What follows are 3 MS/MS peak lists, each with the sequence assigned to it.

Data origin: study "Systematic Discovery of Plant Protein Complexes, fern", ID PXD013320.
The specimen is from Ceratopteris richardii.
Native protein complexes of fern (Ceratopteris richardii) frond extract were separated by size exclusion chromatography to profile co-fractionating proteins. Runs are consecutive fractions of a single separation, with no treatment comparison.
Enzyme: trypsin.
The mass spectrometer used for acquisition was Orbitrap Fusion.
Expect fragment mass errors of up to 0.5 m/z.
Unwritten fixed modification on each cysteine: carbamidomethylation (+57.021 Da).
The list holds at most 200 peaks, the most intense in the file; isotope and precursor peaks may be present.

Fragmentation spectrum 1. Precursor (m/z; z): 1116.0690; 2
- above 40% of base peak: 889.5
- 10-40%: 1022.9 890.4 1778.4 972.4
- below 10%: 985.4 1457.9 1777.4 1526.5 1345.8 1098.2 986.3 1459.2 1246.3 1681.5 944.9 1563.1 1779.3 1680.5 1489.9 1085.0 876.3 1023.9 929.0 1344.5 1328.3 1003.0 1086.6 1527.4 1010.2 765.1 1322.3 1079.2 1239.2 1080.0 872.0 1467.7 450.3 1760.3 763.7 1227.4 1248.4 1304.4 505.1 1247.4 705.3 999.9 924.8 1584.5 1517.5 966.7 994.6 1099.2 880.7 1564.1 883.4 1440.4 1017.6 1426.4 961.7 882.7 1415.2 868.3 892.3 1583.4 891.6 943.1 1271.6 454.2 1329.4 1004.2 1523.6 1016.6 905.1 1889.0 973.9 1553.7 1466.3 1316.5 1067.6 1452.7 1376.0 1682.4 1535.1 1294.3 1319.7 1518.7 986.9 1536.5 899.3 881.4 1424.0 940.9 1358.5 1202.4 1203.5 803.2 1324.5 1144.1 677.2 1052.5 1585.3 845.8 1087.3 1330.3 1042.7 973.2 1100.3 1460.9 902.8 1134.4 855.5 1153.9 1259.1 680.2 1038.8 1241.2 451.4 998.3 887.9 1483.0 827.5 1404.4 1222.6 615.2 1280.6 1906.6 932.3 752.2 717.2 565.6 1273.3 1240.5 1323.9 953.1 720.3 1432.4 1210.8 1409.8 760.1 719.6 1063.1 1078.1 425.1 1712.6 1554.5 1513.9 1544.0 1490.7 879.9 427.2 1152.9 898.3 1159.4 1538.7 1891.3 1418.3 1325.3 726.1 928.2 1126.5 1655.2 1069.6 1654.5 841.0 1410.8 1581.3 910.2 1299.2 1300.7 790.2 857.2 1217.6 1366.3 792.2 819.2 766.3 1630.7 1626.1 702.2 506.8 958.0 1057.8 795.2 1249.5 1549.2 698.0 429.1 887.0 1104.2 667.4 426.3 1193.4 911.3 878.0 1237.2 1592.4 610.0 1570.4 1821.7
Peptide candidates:
1) VSGPLPPGPTTEIGYSIDQFR (high, 99%)
Elemental formula: C101H155N25O32; Theoretical neutral mass: 2230.1270 Da; Measured neutral mass: 2230.123 Da; Residues the ladder does not order: V1-S2, G3-L5, P7-G8, P9-T10, T11-E12, G14-Y15, S16-R21
Fragment annotation: 889.5 y16^2+, 1022.9 y19^2+, 1777.4 y16, 1526.5 y13, 1098.2 y9, 1246.3 b13, 1681.5 y15 iso1, 1680.5 y15, 1328.3 y11, 1527.4 y13 iso1, 765.1 y6, 1247.4 b13 iso1, 1099.2 y9 iso1, 1329.4 y11 iso1, 766.3 y6 iso1

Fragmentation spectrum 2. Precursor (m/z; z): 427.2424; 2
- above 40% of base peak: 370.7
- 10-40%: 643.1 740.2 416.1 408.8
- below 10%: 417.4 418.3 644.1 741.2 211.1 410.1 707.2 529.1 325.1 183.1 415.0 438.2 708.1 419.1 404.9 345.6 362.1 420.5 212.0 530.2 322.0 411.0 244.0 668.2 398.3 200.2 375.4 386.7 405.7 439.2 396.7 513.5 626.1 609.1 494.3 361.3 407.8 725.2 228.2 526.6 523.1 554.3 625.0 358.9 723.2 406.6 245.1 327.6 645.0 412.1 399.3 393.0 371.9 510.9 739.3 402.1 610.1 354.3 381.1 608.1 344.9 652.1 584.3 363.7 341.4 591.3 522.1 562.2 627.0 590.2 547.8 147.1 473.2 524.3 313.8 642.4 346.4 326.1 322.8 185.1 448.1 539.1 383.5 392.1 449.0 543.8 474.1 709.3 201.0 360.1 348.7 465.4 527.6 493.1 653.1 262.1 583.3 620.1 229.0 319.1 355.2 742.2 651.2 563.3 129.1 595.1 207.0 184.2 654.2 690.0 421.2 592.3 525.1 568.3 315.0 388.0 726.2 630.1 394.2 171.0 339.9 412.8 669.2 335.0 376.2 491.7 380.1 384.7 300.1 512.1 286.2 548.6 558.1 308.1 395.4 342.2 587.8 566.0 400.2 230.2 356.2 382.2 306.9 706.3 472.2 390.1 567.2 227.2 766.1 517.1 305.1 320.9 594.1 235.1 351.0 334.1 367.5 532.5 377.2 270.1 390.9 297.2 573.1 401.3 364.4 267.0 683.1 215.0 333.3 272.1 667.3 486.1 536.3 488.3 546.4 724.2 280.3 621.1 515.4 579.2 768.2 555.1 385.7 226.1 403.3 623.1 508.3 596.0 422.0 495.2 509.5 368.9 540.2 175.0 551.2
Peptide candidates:
1) LPNLPGDK (high, 99%)
Elemental formula: C38H64N10O12; Theoretical neutral mass: 852.4705 Da; Measured neutral mass: 852.470 Da; Residues the ladder does not order: P5-D7
Fragment annotation: 370.7 y7^2+, 643.1 y6, 740.2 y7, 416.1 y4, 644.1 y6 iso1, 741.2 y7 iso1, 211.1 b2, 410.1 a4, 707.2 b7, 529.1 y5, 325.1 b3, 183.1 a2, 438.2 b4, 530.2 y5 iso1, 439.2 b4 iso1

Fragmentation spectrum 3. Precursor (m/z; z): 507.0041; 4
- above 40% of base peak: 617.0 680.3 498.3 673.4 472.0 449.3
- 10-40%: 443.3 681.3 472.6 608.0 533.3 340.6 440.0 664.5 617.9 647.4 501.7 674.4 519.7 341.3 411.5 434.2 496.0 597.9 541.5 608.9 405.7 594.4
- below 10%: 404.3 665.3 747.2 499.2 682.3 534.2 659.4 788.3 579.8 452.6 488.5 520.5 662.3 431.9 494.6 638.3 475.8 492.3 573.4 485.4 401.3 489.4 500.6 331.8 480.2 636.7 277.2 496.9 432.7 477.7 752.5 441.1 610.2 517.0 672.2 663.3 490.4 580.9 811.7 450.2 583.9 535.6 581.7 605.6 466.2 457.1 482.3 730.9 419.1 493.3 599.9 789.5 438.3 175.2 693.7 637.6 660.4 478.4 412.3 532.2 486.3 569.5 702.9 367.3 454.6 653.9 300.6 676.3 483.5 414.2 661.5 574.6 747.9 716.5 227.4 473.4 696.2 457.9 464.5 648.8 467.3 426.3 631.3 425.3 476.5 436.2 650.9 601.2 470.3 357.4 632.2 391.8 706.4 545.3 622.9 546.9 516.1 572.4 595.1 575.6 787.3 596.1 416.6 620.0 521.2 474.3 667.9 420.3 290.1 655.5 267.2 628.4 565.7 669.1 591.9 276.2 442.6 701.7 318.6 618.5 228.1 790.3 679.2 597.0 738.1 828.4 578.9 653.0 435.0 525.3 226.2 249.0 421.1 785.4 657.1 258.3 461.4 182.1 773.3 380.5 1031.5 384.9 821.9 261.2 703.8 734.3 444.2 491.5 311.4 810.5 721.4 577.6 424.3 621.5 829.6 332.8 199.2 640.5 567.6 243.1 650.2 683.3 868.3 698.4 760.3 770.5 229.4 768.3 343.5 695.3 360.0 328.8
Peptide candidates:
1) HGGPPSYHVVNSLFEQTR (fairly high, 95%)
Elemental formula: C90H133N27O27; Theoretical neutral mass: 2023.9864 Da; Measured neutral mass: 2023.987 Da; Residues the ladder does not order: H1-S12, F14-E15, Q16-R18
Fragment annotation: 617.0 b12^2+, 680.3 y5, 673.4 b13^2+, 449.3 b13^3+, 681.3 y5 iso1, 608.0 b12-18^2+, 533.3 y4 or b6, 340.6 y5^2+, 664.5 b13-18^2+, 541.5 b15^3+, 404.3 y3, 747.2 y12^2+ or b14^2+